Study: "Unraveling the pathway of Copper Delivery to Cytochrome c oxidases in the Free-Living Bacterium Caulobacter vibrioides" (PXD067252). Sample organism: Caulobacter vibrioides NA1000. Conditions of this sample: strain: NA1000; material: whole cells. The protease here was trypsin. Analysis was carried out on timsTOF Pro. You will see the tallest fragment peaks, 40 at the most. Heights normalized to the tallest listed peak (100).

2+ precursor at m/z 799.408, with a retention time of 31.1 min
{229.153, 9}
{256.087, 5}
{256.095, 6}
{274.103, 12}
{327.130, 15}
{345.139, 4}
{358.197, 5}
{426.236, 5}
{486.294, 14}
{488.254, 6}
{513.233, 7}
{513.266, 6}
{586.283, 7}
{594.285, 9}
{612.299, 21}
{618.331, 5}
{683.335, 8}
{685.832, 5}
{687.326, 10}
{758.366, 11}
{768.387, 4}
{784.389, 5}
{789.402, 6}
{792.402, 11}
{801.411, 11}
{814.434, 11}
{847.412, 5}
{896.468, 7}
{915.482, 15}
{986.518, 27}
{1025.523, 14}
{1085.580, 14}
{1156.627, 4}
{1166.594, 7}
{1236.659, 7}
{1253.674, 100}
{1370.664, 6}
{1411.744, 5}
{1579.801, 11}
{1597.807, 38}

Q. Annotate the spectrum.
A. 229.15: y2 +PL; 358.20: y3 +E; 486.29: y4 +K; 814.43: y8; 915.48: y9 +T; 986.52: y10 +A; 1085.58: y11 +V; 1156.63: y12 +A; 1253.67: y13 +P; 1411.74: y15 +SA; 274.10: b3 +GES; 345.14: b4 +A; 513.23: b6 +PA; 612.30: b7 +V; 683.34: b8 +A; 784.39: b9 +T; 1236.66: y13-17; 618.33: y13-18^2; 256.10: b3-18; 327.13: b4-18; 594.29: b7-18; 1597.81: p

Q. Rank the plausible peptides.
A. GESAPAVATGDGVKEPL
Conf.: 0.99